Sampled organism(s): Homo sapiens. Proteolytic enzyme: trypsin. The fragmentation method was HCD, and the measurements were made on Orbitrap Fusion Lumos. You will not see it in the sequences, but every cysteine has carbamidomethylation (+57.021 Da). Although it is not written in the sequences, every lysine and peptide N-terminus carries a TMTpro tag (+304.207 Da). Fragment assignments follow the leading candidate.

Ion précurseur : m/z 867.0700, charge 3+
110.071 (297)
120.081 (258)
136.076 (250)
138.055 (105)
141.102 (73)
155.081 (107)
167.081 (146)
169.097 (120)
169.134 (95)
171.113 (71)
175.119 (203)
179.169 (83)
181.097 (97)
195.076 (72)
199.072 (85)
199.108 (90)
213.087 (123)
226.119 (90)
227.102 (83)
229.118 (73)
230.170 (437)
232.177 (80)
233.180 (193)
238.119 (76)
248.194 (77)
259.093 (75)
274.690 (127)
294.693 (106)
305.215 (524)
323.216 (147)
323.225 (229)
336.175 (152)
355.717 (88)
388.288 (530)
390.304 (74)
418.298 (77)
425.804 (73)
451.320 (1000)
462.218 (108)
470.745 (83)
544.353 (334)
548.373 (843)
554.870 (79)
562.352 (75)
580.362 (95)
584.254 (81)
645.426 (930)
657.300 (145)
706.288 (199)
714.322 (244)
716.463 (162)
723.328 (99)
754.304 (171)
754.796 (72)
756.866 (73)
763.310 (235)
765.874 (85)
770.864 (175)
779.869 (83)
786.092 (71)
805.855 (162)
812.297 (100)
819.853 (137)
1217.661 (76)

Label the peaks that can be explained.
120.08 [immonium F]; 141.10 [internal AP-CO]; 169.10 [internal AP]; 259.09 [internal EE]; 274.69 [y2++]; 305.22 [tag ion]; 323.22 [y3++]; 451.32 [y1+]; 462.22 [b5-H3PO4++]; 544.35 [b2-H3PO4+]; 548.37 [y2+]; 584.25 [b7-H3PO4++]; 645.43 [y3+]; 706.29 [b9-H3PO4++]; 716.46 [y4+]; 763.31 [b10-H3PO4++]; 812.30 [b10++]; 819.85 [b11-H3PO4++]

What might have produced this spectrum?
RT(ph)PS(ph)DDEEDNLFAPPK
Posterior probability: 0.99

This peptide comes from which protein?
WASH complex subunit 2A (WASHC2A, Q641Q2), residues 330 to 345 (not unique: other genes encoding it, 1).

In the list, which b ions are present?
b10.

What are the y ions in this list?
y1, y2, y3 and y4.